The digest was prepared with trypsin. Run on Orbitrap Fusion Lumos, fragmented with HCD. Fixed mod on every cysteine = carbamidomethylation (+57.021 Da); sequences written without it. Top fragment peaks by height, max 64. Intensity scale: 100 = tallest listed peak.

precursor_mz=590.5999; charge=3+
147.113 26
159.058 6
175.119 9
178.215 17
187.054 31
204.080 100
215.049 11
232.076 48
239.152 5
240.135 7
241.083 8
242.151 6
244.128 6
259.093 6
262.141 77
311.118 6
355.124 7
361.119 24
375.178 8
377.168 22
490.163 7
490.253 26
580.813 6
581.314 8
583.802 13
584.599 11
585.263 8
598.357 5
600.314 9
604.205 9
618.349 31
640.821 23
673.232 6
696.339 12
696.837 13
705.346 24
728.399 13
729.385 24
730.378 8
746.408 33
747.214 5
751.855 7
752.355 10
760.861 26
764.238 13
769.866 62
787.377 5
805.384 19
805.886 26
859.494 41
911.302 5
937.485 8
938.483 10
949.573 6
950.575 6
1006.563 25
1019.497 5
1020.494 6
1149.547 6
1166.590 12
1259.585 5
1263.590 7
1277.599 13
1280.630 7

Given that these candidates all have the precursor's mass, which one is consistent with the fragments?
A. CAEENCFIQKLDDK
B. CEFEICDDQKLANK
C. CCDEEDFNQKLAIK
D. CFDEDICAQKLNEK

Answer: A
Match counts for b and y ions: 21 for A, 2 for B, 2 for C and 2 for D.

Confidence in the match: 0.99
Peak identities:
147.113 → y1
262.141 → y2
377.168 → y3
490.253 → y4
618.349 → y5
746.408 → y6
859.494 → y7
1006.563 → y8
1166.590 → y9
583.802 → y9^2+
1280.630 → y10
640.821 → y10^2+
705.346 → y11^2+
769.866 → y12^2+
805.384 → y13^2+
232.076 → b2
361.119 → b3
490.163 → b4
604.205 → b5
764.238 → b6
911.302 → b7
244.128 → y2-H2O
728.399 → y6-H2O
729.385 → y6-NH3
696.339 → y11-H2O^2+
696.837 → y11-NH3^2+
760.861 → y12-H2O^2+
747.214 → b6-NH3
204.080 → a2
584.599 → p-H2O^3+
241.083 → internal EE-H2O
242.151 → internal IQ
259.093 → internal EE
805.886 → y13^2+ isotope